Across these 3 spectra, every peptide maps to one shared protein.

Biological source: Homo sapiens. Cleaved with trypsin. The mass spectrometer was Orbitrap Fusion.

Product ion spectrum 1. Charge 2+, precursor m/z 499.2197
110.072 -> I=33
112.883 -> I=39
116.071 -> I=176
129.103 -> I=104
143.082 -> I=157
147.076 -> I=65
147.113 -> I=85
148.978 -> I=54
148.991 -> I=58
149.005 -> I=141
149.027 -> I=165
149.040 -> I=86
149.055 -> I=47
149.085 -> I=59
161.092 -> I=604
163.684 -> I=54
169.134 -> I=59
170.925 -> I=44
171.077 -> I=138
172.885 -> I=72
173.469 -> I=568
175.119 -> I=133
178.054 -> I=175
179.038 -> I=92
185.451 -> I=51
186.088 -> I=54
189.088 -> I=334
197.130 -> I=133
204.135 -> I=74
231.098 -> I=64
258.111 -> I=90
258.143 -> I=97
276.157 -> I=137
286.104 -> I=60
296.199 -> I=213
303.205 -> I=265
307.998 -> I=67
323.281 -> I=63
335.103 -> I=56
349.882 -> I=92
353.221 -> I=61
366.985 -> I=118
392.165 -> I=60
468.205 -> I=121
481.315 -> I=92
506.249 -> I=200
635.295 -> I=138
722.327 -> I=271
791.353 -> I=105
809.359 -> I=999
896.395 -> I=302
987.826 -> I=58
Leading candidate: TSSSETEEK (confident)
Peak labels: 129.10 y1-H2O, 147.11 y1, 161.09 a2, 171.08 b2-H2O, 189.09 b2, 231.10 ET internal, 258.11 b3-H2O, 258.14 y2-H2O, 276.16 y2, 506.25 y4, 635.30 y5, 722.33 y6, 791.35 y7-H2O, 809.36 y7, 896.40 y8

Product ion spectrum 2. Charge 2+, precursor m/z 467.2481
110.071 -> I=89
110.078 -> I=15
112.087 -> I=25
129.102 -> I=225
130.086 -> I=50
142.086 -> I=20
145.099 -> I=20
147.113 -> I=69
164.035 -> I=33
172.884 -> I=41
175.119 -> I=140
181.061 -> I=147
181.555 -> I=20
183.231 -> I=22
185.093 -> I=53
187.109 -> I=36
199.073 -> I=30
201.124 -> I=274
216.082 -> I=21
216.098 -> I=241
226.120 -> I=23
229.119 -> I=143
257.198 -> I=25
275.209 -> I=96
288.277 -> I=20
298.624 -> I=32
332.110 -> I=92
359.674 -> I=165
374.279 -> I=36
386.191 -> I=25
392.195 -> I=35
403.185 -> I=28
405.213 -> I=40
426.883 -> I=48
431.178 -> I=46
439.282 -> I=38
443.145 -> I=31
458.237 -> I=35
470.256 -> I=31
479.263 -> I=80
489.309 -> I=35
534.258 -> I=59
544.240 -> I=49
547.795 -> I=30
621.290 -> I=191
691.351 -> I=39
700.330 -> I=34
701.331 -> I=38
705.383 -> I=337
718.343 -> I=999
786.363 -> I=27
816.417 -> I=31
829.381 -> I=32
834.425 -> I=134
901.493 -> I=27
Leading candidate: VETDDVKK (confident)
Peak labels: 129.10 y1-H2O, 130.09 y1-NH3, 147.11 y1, 201.12 a2, 229.12 b2, 257.20 y2-H2O, 275.21 y2, 332.11 TDD internal, 374.28 y3, 431.18 TDDV internal, 489.31 y4, 705.38 y6, 816.42 y7-H2O, 834.43 y7
Likely co-fragmented peptide: SQPSETER/2 at m/z 467.22, with 175.12 y1, 216.10 b2, 405.21 y3, 534.26 y4, 621.29 y5, 718.34 y6

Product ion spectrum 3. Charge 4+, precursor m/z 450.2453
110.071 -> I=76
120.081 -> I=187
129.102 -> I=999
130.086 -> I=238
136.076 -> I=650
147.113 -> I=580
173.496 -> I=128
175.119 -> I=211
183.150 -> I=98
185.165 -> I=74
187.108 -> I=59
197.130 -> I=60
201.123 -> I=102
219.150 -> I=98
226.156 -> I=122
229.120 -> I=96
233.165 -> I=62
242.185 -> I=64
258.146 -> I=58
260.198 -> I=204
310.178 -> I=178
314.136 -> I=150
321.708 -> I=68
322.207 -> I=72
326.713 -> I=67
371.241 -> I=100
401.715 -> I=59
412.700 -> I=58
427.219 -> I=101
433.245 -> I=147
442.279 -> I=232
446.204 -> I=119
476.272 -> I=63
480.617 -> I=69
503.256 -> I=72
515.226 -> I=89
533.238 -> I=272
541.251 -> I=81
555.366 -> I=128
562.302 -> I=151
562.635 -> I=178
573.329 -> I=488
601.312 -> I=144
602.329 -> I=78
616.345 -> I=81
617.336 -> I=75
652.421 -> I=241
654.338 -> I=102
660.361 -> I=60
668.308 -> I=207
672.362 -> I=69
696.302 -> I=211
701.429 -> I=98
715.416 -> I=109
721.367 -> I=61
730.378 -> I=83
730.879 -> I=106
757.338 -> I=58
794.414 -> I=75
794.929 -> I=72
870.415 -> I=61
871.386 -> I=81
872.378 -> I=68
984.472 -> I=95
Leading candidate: LPKEEDSANLKPSELK (confident)
Peak labels: 129.10 y1-H2O, 130.09 y1-NH3, 147.11 y1, 183.15 a2, 260.20 y2, 314.14 PSE internal, 322.21 b3-NH3, 427.22 PSEL internal, 476.27 y4, 562.30 y15³⁺, 562.64 y15³⁺ 13C, 573.33 y5, 701.43 y6, 721.37 y13-H2O²⁺, 730.38 y13²⁺, 730.88 y13²⁺ 13C, 794.41 y14²⁺, 870.42 b8, 984.47 b9

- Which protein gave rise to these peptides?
  CD2-associated protein (CD2AP, Q9Y5K6).

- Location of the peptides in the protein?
  TSSSETEEK (231-239), LPKEEDSANLKPSELK (521-536), VETDDVKK (573-580).

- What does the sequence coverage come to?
  33 out of 639 residues (5%).